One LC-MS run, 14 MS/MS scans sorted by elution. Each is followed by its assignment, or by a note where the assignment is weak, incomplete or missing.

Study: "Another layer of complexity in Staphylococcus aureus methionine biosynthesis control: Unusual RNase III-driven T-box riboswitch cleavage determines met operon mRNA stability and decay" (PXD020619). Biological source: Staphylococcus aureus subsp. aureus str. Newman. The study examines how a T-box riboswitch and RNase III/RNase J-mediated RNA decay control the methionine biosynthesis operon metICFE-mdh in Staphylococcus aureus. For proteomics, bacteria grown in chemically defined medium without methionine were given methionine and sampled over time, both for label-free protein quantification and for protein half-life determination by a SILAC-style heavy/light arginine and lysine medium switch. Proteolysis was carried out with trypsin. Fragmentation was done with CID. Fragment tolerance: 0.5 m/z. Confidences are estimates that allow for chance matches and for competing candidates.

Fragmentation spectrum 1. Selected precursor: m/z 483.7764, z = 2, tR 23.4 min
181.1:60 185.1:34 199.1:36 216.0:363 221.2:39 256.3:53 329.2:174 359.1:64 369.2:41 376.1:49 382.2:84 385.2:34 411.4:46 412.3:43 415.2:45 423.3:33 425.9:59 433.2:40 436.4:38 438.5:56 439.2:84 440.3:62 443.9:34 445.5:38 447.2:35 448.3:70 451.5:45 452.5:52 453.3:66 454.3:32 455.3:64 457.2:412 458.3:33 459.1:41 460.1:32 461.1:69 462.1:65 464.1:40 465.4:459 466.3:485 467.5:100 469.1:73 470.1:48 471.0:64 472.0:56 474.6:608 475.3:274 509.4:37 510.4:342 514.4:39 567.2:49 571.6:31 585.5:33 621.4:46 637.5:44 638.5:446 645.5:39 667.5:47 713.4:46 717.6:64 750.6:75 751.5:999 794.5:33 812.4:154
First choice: SQLQGAQVK[Label:13C(6)15N(2)]
Conf.: 99%
Interpreted peaks:
181.1 60 none
185.1 34 none
199.1 36 b2-NH3
216.0 363 b2
221.2 39 none
256.3 53 none
329.2 174 b3
359.1 64 none
369.2 41 none
376.1 49 none
382.2 84 y3
385.2 34 none
411.4 46 none
412.3 43 none
415.2 45 none
423.3 33 none
425.9 59 none
433.2 40 none
436.4 38 none
438.5 56 none
439.2 84 b4-H2O
440.3 62 none
443.9 34 none
445.5 38 none
447.2 35 none
448.3 70 none
451.5 45 none
452.5 52 none
453.3 66 y4
454.3 32 none
455.3 64 none
457.2 412 b4
458.3 33 b4 M+1
459.1 41 none
460.1 32 none
461.1 69 none
462.1 65 none
464.1 40 none
465.4 459 none
466.3 485 none
467.5 100 none
469.1 73 none
470.1 48 none
471.0 64 none
472.0 56 none
474.6 608 parent-H2O++
475.3 274 none
509.4 37 none
510.4 342 y5
514.4 39 none
567.2 49 b6-H2O
571.6 31 none
585.5 33 none
621.4 46 none
637.5 44 none
638.5 446 y6
645.5 39 none
667.5 47 none
713.4 46 b7
717.6 64 none
750.6 75 none
751.5 999 y7
794.5 33 b8-H2O
812.4 154 b8

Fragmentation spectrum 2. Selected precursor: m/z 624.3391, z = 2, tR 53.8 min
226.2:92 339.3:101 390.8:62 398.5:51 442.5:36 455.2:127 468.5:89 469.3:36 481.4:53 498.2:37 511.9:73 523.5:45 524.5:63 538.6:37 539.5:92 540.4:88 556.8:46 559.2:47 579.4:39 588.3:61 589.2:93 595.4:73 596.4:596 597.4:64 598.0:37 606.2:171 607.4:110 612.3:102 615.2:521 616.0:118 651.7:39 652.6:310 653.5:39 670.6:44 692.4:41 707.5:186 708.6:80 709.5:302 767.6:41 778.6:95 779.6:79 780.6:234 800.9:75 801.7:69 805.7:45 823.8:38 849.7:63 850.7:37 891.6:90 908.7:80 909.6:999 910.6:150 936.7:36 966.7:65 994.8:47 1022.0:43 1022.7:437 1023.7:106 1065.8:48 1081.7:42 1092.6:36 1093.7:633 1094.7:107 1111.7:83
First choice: R[Label:13C(6)15N(4)]DAQDIAELAK[Label:13C(6)15N(2)]
Conf.: 99%
Interpreted peaks:
226.2 92 y2
339.3 101 y3
390.8 62 none
398.5 51 none
442.5 36 none
455.2 127 none
468.5 89 y4
469.3 36 y4 M+1
481.4 53 b4
498.2 37 none
511.9 73 none
523.5 45 none
524.5 63 none
538.6 37 none
539.5 92 y5
540.4 88 none
556.8 46 none
559.2 47 none
579.4 39 b5-NH3
588.3 61 none
589.2 93 none
595.4 73 none
596.4 596 b5
597.4 64 b5 M+1
598.0 37 none
606.2 171 none
607.4 110 none
612.3 102 none
615.2 521 parent-H2O++
616.0 118 none
651.7 39 none
652.6 310 y6
653.5 39 y6 M+1
670.6 44 none
692.4 41 b6-NH3
707.5 186 none
708.6 80 none
709.5 302 b6
767.6 41 y7
778.6 95 none
779.6 79 none
780.6 234 b7
800.9 75 none
801.7 69 none
805.7 45 none
823.8 38 none
849.7 63 none
850.7 37 none
891.6 90 b8-H2O
908.7 80 none
909.6 999 b8
910.6 150 b8 M+1
936.7 36 none
966.7 65 y9
994.8 47 none
1022.0 43 none
1022.7 437 b9
1023.7 106 b9 M+1
1065.8 48 a10
1081.7 42 y10
1092.6 36 none
1093.7 633 b10
1094.7 107 b10 M+1
1111.7 83 none

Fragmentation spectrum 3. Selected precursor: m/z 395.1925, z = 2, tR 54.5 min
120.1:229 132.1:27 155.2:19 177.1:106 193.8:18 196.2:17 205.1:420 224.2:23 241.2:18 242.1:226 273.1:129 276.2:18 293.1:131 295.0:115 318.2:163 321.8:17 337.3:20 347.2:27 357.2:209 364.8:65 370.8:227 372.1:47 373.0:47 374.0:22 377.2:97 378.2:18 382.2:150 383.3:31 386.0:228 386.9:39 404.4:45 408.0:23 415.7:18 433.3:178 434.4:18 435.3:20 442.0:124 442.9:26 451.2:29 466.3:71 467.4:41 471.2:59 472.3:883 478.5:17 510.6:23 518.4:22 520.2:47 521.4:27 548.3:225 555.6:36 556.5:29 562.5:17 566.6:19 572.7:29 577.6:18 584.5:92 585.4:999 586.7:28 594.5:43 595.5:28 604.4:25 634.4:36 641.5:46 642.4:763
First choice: FGLDDGR[Label:13C(6)15N(4)]
Conf.: 99%
Interpreted peaks:
120.1 229 none
132.1 27 none
155.2 19 none
177.1 106 a2
193.8 18 none
196.2 17 none
205.1 420 b2
224.2 23 y2-H2O
241.2 18 none
242.1 226 y2
273.1 129 none
276.2 18 none
293.1 131 y5++
295.0 115 none
318.2 163 b3
321.8 17 none
337.3 20 none
347.2 27 none
357.2 209 y3
364.8 65 none
370.8 227 none
372.1 47 none
373.0 47 none
374.0 22 none
377.2 97 none
378.2 18 none
382.2 150 none
383.3 31 none
386.0 228 none
386.9 39 none
404.4 45 none
408.0 23 none
415.7 18 none
433.3 178 b4
434.4 18 b4 M+1
435.3 20 none
442.0 124 none
442.9 26 none
451.2 29 none
466.3 71 none
467.4 41 none
471.2 59 none
472.3 883 y4
478.5 17 none
510.6 23 none
518.4 22 none
520.2 47 none
521.4 27 none
548.3 225 b5
555.6 36 none
556.5 29 none
562.5 17 none
566.6 19 none
572.7 29 none
577.6 18 none
584.5 92 none
585.4 999 y5
586.7 28 none
594.5 43 none
595.5 28 none
604.4 25 none
634.4 36 none
641.5 46 none
642.4 763 y6

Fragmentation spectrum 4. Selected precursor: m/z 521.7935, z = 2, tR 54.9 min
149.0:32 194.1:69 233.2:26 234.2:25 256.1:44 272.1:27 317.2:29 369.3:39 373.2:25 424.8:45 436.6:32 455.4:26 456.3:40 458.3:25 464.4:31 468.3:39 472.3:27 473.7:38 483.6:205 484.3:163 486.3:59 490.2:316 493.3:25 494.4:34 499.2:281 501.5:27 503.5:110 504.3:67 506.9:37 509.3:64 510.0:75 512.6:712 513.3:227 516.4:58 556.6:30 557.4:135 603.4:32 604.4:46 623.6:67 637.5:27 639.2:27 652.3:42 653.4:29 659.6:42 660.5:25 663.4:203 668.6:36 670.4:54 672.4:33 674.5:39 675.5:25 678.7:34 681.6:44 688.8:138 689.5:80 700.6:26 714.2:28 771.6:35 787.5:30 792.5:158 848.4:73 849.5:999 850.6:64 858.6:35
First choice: VGDTITLASR[Label:13C(6)15N(4)]
Conf.: 90%
Interpreted peaks:
149.0 32 none
194.1 69 none
233.2 26 none
234.2 25 none
256.1 44 none
272.1 27 none
317.2 29 none
369.3 39 none
373.2 25 b4
424.8 45 none
436.6 32 none
455.4 26 none
456.3 40 y4
458.3 25 none
464.4 31 none
468.3 39 b5-H2O
472.3 27 none
473.7 38 none
483.6 205 none
484.3 163 none
486.3 59 b5
490.2 316 none
493.3 25 none
494.4 34 none
499.2 281 none
501.5 27 none
503.5 110 none
504.3 67 none
506.9 37 none
509.3 64 none
510.0 75 none
512.6 712 parent-H2O++
513.3 227 none
516.4 58 none
556.6 30 none
557.4 135 y5
603.4 32 none
604.4 46 none
623.6 67 none
637.5 27 none
639.2 27 none
652.3 42 y6-H2O
653.4 29 none
659.6 42 none
660.5 25 none
663.4 203 none
668.6 36 none
670.4 54 y6
672.4 33 none
674.5 39 none
675.5 25 none
678.7 34 none
681.6 44 none
688.8 138 none
689.5 80 none
700.6 26 none
714.2 28 none
771.6 35 none
787.5 30 none
792.5 158 none
848.4 73 none
849.5 999 none
850.6 64 none
858.6 35 b9

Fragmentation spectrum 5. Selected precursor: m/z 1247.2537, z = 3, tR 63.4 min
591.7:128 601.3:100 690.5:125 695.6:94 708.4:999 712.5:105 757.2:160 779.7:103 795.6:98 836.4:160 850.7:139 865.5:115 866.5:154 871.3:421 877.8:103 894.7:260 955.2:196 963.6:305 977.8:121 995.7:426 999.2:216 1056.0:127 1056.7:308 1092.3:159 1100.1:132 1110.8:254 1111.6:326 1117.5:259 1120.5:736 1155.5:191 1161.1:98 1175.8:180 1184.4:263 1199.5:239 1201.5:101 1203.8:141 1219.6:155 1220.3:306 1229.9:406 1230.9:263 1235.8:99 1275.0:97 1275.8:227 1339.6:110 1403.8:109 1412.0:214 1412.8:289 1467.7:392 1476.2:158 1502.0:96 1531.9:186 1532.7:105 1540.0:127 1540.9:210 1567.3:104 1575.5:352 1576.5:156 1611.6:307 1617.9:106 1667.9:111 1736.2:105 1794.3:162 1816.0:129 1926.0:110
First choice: VYEQAAQQQQQAQGANAGQNNDSTVEDAEFK[Label:13C(6)15N(2)]EVK[Label:13C(6)15N(2)]
Conf.: 90%
Interpreted peaks:
591.7 128 none
601.3 100 none
690.5 125 none
695.6 94 none
708.4 999 none
712.5 105 none
757.2 160 none
779.7 103 none
795.6 98 y6
836.4 160 none
850.7 139 none
865.5 115 none
866.5 154 y7
871.3 421 y15++
877.8 103 none
894.7 260 none
955.2 196 none
963.6 305 y17++
977.8 121 none
995.7 426 none
999.2 216 y18++
1056.0 127 y19++
1056.7 308 none
1092.3 159 none
1100.1 132 none
1110.8 254 y9
1111.6 326 none
1117.5 259 none
1120.5 736 none
1155.5 191 none
1161.1 98 none
1175.8 180 none
1184.4 263 y22++
1199.5 239 none
1201.5 101 none
1203.8 141 none
1219.6 155 y23++
1220.3 306 none
1229.9 406 none
1230.9 263 none
1235.8 99 none
1275.0 97 none
1275.8 227 none
1339.6 110 none
1403.8 109 none
1412.0 214 y26++
1412.8 289 none
1467.7 392 none
1476.2 158 none
1502.0 96 none
1531.9 186 none
1532.7 105 none
1540.0 127 y28++
1540.9 210 none
1567.3 104 none
1575.5 352 y29++
1576.5 156 none
1611.6 307 b30++
1617.9 106 none
1667.9 111 none
1736.2 105 none
1794.3 162 none
1816.0 129 none
1926.0 110 y17

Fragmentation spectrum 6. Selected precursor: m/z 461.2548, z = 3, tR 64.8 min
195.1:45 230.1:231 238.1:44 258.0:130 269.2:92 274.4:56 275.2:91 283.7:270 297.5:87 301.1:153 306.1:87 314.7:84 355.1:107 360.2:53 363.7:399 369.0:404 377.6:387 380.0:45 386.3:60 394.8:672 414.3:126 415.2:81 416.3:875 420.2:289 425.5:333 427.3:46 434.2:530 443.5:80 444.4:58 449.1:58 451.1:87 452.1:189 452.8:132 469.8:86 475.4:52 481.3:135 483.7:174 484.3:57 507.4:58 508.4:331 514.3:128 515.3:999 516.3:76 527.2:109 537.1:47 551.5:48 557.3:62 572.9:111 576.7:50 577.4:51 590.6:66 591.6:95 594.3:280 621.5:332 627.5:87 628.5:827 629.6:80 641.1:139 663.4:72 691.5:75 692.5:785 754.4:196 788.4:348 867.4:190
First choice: TK[Label:13C(6)15N(2)]ENIC[Carbamidomethyl]IVFGGK[Label:13C(6)15N(2)]
Conf.: 99%
Interpreted peaks:
195.1 45 y2-NH3
230.1 231 none
238.1 44 b2
258.0 130 none
269.2 92 y3
274.4 56 none
275.2 91 none
283.7 270 none
297.5 87 none
301.1 153 none
306.1 87 none
314.7 84 y6++
355.1 107 none
360.2 53 none
363.7 399 none
369.0 404 none
377.6 387 b6++
380.0 45 none
386.3 60 none
394.8 672 y7++
414.3 126 none
415.2 81 none
416.3 875 y4
420.2 289 none
425.5 333 b7-H2O++
427.3 46 none
434.2 530 b7++
443.5 80 none
444.4 58 none
449.1 58 none
451.1 87 y8++
452.1 189 none
452.8 132 none
469.8 86 none
475.4 52 none
481.3 135 b4
483.7 174 b8++
484.3 57 none
507.4 58 none
508.4 331 y9++
514.3 128 none
515.3 999 y5
516.3 76 y5 M+1
527.2 109 none
537.1 47 none
551.5 48 none
557.3 62 b9++
572.9 111 y10++
576.7 50 none
577.4 51 none
590.6 66 none
591.6 95 none
594.3 280 b5
621.5 332 none
627.5 87 none
628.5 827 y6
629.6 80 y6 M+1
641.1 139 y11++
663.4 72 none
691.5 75 none
692.5 785 none
754.4 196 b6
788.4 348 y7
867.4 190 b7

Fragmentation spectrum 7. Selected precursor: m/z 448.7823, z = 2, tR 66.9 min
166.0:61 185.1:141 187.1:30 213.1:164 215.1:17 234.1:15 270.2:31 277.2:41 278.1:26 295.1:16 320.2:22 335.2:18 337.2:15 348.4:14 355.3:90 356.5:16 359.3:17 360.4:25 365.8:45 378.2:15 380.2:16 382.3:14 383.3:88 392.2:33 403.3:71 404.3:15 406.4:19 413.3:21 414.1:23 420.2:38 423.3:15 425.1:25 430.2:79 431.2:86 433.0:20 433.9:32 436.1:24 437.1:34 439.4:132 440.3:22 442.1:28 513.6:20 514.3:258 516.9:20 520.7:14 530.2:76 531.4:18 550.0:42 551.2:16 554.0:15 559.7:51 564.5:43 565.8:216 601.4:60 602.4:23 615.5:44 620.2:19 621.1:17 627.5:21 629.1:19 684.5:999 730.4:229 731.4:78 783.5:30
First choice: IVGR[Label:13C(6)15N(4)]LYR[Label:13C(6)15N(4)]
Conf.: 95%
Interpreted peaks:
166.0 61 none
185.1 141 y1 or a2
187.1 30 none
213.1 164 b2
215.1 17 none
234.1 15 none
270.2 31 b3
277.2 41 none
278.1 26 none
295.1 16 none
320.2 22 none
335.2 18 none
337.2 15 none
348.4 14 none
355.3 90 none
356.5 16 none
359.3 17 none
360.4 25 none
365.8 45 none
378.2 15 none
380.2 16 none
382.3 14 none
383.3 88 none
392.2 33 none
403.3 71 none
404.3 15 none
406.4 19 none
413.3 21 none
414.1 23 none
420.2 38 none
423.3 15 none
425.1 25 none
430.2 79 none
431.2 86 none
433.0 20 none
433.9 32 none
436.1 24 none
437.1 34 none
439.4 132 none
440.3 22 none
442.1 28 none
513.6 20 none
514.3 258 none
516.9 20 none
520.7 14 none
530.2 76 none
531.4 18 none
550.0 42 none
551.2 16 none
554.0 15 none
559.7 51 none
564.5 43 none
565.8 216 none
601.4 60 none
602.4 23 none
615.5 44 none
620.2 19 none
621.1 17 none
627.5 21 y4
629.1 19 none
684.5 999 y5
730.4 229 none
731.4 78 none
783.5 30 y6

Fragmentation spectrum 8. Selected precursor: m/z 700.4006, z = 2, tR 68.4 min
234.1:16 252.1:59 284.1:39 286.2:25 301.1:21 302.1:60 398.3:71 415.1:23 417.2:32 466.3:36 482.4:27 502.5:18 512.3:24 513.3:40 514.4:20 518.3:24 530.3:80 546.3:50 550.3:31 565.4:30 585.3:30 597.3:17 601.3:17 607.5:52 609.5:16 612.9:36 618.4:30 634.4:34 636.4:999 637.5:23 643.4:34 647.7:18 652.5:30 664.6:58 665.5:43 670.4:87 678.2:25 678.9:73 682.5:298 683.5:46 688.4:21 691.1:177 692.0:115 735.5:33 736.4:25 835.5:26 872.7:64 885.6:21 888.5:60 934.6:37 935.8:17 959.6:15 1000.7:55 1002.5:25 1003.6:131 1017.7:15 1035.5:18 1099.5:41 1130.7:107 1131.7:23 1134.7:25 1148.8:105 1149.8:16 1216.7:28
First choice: WNVQHAVVTIPK[Label:13C(6)15N(2)]
Conf.: 99%
Interpreted peaks:
234.1 16 none
252.1 59 y2
284.1 39 b2-NH3
286.2 25 none
301.1 21 b2
302.1 60 none
398.3 71 none
415.1 23 none
417.2 32 none
466.3 36 y4
482.4 27 none
502.5 18 none
512.3 24 none
513.3 40 none
514.4 20 none
518.3 24 none
530.3 80 none
546.3 50 none
550.3 31 none
565.4 30 y5
585.3 30 none
597.3 17 none
601.3 17 none
607.5 52 y11++
609.5 16 none
612.9 36 none
618.4 30 none
634.4 34 none
636.4 999 none
637.5 23 none
643.4 34 none
647.7 18 none
652.5 30 none
664.6 58 y6
665.5 43 none
670.4 87 none
678.2 25 none
678.9 73 none
682.5 298 none
683.5 46 none
688.4 21 none
691.1 177 parent-H2O++
692.0 115 none
735.5 33 y7
736.4 25 none
835.5 26 b7
872.7 64 y8
885.6 21 none
888.5 60 none
934.6 37 b8
935.8 17 b8 M+1
959.6 15 none
1000.7 55 y9
1002.5 25 none
1003.6 131 none
1017.7 15 b9-H2O
1035.5 18 none
1099.5 41 none
1130.7 107 b10-H2O
1131.7 23 none
1134.7 25 none
1148.8 105 b10
1149.8 16 b10 M+1
1216.7 28 none

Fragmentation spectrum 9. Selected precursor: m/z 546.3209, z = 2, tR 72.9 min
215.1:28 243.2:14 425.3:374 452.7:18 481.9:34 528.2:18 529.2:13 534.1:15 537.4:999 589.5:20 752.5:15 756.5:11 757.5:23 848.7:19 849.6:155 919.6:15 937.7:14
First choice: ELPYHLAIK[Label:13C(6)15N(2)]
Conf.: 99%
Interpreted peaks:
215.1 28 a2
243.2 14 none
425.3 374 y7++
452.7 18 none
481.9 34 y8++
528.2 18 none
529.2 13 none
534.1 15 none
537.4 999 parent-H2O++
589.5 20 none
752.5 15 none
756.5 11 none
757.5 23 none
848.7 19 none
849.6 155 y7
919.6 15 b8-H2O
937.7 14 b8

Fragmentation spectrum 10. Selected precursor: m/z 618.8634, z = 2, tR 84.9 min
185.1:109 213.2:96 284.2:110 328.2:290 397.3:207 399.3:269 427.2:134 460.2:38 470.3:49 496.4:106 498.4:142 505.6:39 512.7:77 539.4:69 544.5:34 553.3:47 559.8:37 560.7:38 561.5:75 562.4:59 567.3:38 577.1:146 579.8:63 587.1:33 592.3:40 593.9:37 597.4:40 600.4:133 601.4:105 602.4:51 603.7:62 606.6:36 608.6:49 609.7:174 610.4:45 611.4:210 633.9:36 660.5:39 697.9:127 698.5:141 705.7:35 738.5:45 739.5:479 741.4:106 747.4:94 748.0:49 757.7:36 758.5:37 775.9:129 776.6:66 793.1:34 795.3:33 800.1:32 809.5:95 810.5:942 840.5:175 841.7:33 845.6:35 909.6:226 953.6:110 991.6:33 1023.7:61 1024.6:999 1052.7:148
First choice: LVDVAQDVIVR[Label:13C(6)15N(4)]
Conf.: 99%
Interpreted peaks:
185.1 109 y1
213.2 96 b2
284.2 110 y2
328.2 290 b3
397.3 207 y3
399.3 269 a4
427.2 134 b4
460.2 38 none
470.3 49 none
496.4 106 y4
498.4 142 b5
505.6 39 none
512.7 77 none
539.4 69 none
544.5 34 none
553.3 47 none
559.8 37 none
560.7 38 none
561.5 75 none
562.4 59 none
567.3 38 none
577.1 146 none
579.8 63 none
587.1 33 none
592.3 40 none
593.9 37 none
597.4 40 none
600.4 133 none
601.4 105 none
602.4 51 none
603.7 62 none
606.6 36 none
608.6 49 none
609.7 174 none
610.4 45 none
611.4 210 y5
633.9 36 none
660.5 39 none
697.9 127 none
698.5 141 none
705.7 35 none
738.5 45 none
739.5 479 y6
741.4 106 b7
747.4 94 none
748.0 49 none
757.7 36 none
758.5 37 none
775.9 129 none
776.6 66 none
793.1 34 none
795.3 33 none
800.1 32 none
809.5 95 none
810.5 942 y7
840.5 175 b8
841.7 33 none
845.6 35 none
909.6 226 y8
953.6 110 b9
991.6 33 none
1023.7 61 none
1024.6 999 y9
1052.7 148 b10

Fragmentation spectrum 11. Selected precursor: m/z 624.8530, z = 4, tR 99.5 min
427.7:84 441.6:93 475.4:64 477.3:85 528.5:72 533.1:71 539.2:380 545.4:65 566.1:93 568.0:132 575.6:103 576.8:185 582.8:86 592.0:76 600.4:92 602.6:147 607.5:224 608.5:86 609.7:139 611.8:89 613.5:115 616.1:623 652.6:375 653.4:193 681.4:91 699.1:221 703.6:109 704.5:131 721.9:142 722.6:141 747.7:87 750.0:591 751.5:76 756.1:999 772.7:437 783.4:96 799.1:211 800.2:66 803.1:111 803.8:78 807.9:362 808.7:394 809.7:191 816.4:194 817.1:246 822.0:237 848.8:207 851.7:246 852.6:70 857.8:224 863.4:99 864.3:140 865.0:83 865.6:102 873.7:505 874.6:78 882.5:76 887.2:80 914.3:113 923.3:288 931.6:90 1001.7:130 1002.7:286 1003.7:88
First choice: AC[Carbamidomethyl]GIHMLVATQR[Label:13C(6)15N(4)]PSVNVITGLIK[Label:13C(6)15N(2)]
Conf.: 99%
Interpreted peaks:
427.7 84 none
441.6 93 none
475.4 64 none
477.3 85 none
528.5 72 none
533.1 71 none
539.2 380 y5 or b5
545.4 65 none
566.1 93 none
568.0 132 none
575.6 103 none
576.8 185 none
582.8 86 none
592.0 76 b11++
600.4 92 none
602.6 147 none
607.5 224 none
608.5 86 none
609.7 139 none
611.8 89 none
613.5 115 none
616.1 623 none
652.6 375 y6
653.4 193 y6 M+1
681.4 91 none
699.1 221 none
703.6 109 none
704.5 131 none
721.9 142 y13++
722.6 141 none
747.7 87 none
750.0 591 none
751.5 76 y7
756.1 999 y21+++
772.7 437 y14++
783.4 96 b7
799.1 211 none
800.2 66 none
803.1 111 none
803.8 78 none
807.9 362 y15++
808.7 394 none
809.7 191 none
816.4 194 b15++
817.1 246 none
822.0 237 none
848.8 207 none
851.7 246 none
852.6 70 none
857.8 224 y16++
863.4 99 none
864.3 140 none
865.0 83 none
865.6 102 y8
873.7 505 b16++
874.6 78 none
882.5 76 b8
887.2 80 none
914.3 113 none
923.3 288 b17++
931.6 90 none
1001.7 130 none
1002.7 286 none
1003.7 88 none

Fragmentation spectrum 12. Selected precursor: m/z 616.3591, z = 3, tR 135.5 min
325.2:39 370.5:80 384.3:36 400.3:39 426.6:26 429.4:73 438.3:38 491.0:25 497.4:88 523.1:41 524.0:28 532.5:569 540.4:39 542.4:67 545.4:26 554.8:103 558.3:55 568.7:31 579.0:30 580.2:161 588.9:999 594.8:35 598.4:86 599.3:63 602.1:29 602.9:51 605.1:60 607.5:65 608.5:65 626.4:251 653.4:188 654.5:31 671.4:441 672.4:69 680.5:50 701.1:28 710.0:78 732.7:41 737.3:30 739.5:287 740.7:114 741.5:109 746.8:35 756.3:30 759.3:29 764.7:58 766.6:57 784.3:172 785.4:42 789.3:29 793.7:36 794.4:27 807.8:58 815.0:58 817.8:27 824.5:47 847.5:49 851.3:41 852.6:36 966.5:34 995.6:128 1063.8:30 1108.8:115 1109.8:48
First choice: ISEVLELPNLIEIQTK[Label:13C(6)15N(2)]
Conf.: 99%
Interpreted peaks:
325.2 39 none
370.5 80 y6++
384.3 36 y3
400.3 39 none
426.6 26 none
429.4 73 b4
438.3 38 none
491.0 25 none
497.4 88 y4
523.1 41 none
524.0 28 none
532.5 569 y9++
540.4 39 none
542.4 67 b5
545.4 26 none
554.8 103 b10++
558.3 55 none
568.7 31 none
579.0 30 none
580.2 161 none
588.9 999 y10++
594.8 35 none
598.4 86 none
599.3 63 none
602.1 29 none
602.9 51 none
605.1 60 none
607.5 65 none
608.5 65 none
626.4 251 y5
653.4 188 b6-H2O or y11++
654.5 31 none
671.4 441 b6
672.4 69 b6 M+1
680.5 50 none
701.1 28 none
710.0 78 y12++
732.7 41 none
737.3 30 none
739.5 287 y6
740.7 114 y6 M+1
741.5 109 none
746.8 35 none
756.3 30 none
759.3 29 none
764.7 58 none
766.6 57 none
784.3 172 none
785.4 42 none
789.3 29 none
793.7 36 none
794.4 27 none
807.8 58 none
815.0 58 none
817.8 27 none
824.5 47 none
847.5 49 none
851.3 41 none
852.6 36 y7
966.5 34 y8
995.6 128 b9
1063.8 30 y9
1108.8 115 b10
1109.8 48 b10 M+1

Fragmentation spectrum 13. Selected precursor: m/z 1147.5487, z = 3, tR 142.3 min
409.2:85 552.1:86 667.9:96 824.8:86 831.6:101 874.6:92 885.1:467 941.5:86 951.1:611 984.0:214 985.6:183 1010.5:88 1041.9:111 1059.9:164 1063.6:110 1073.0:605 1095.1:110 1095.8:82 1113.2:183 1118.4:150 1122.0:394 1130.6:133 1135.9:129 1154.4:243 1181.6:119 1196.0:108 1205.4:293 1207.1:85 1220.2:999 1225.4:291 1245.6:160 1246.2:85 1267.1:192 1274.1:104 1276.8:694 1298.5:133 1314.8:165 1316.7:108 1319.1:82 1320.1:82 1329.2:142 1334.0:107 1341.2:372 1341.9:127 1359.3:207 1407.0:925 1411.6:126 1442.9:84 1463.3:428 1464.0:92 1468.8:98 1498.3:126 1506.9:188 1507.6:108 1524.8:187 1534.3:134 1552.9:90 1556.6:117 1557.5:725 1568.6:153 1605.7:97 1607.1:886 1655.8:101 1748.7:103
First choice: QTVTSLMEIMYEDMPQNLAEQYEIYK[Label:13C(6)15N(2)]EK[Label:13C(6)15N(2)]
Conf.: 60%
Interpreted peaks:
409.2 85 none
552.1 86 none
667.9 96 none
824.8 86 none
831.6 101 none
874.6 92 none
885.1 467 y14++
941.5 86 none
951.1 611 none
984.0 214 none
985.6 183 none
1010.5 88 none
1041.9 111 none
1059.9 164 none
1063.6 110 none
1073.0 605 y17++
1095.1 110 none
1095.8 82 none
1113.2 183 none
1118.4 150 none
1122.0 394 none
1130.6 133 none
1135.9 129 none
1154.4 243 none
1181.6 119 none
1196.0 108 none
1205.4 293 none
1207.1 85 none
1220.2 999 none
1225.4 291 none
1245.6 160 y9
1246.2 85 none
1267.1 192 none
1274.1 104 none
1276.8 694 none
1298.5 133 none
1314.8 165 none
1316.7 108 y10
1319.1 82 none
1320.1 82 none
1329.2 142 none
1334.0 107 none
1341.2 372 none
1341.9 127 none
1359.3 207 none
1407.0 925 none
1411.6 126 none
1442.9 84 none
1463.3 428 none
1464.0 92 none
1468.8 98 none
1498.3 126 none
1506.9 188 none
1507.6 108 none
1524.8 187 none
1534.3 134 none
1552.9 90 none
1556.6 117 y25++
1557.5 725 none
1568.6 153 none
1605.7 97 none
1607.1 886 none
1655.8 101 none
1748.7 103 none

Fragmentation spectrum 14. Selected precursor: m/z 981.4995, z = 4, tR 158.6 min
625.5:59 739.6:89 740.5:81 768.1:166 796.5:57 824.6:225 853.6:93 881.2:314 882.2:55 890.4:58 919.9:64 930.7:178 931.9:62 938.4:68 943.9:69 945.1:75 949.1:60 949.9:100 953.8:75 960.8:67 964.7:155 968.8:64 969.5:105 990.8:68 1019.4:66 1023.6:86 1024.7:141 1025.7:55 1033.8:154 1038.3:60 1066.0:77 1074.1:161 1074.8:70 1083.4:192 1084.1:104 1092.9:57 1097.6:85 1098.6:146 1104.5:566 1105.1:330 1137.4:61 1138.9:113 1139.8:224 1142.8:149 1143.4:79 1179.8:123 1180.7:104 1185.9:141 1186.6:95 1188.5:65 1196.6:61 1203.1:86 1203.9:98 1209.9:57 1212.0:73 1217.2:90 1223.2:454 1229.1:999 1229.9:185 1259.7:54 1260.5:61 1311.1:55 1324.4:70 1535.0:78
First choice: unknown